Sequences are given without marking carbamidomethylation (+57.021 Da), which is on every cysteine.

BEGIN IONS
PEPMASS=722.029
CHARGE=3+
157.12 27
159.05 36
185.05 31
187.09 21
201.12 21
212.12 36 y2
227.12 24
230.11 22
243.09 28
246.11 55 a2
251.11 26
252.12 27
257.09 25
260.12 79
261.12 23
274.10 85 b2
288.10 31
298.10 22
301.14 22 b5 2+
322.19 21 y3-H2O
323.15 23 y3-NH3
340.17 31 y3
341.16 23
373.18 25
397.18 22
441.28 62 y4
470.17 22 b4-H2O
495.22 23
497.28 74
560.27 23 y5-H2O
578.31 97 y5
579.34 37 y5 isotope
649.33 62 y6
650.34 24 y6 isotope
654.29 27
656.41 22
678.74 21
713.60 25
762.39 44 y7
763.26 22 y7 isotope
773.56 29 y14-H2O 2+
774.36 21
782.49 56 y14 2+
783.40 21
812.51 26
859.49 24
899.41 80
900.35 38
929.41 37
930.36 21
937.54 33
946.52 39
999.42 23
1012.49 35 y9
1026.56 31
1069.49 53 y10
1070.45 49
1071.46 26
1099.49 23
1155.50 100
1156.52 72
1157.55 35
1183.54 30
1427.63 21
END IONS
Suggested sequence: LCLTLHNNEGSYLAHTQGK(+8) - 0.99
Share of listed intensity explained: 37%; Cleavages seen: 10 of 18; From protein: Splicing factor 3A subunit 2 (SF3A2, Q15428); Order taken from the database: L1-C2, L3-L5, H6-E9, S11-Y12, G18-K19

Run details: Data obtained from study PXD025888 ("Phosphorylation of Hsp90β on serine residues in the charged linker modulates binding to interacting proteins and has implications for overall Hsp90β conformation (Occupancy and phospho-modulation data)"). Sample origin: Homo sapiens. Human Hsp90β phosphorylation at two linker serines was measured in cultured cell lines by targeted mass spectrometry, and compared across stresses, drugs and cellular compartments. Wild type and a non-phosphorylatable double alanine mutant were also compared for interacting proteins. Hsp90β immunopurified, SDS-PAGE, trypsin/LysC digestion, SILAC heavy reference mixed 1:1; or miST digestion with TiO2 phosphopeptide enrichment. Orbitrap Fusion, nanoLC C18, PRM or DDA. Recorded on Orbitrap Fusion. Fragment m/z values are accurate only to about 0.5.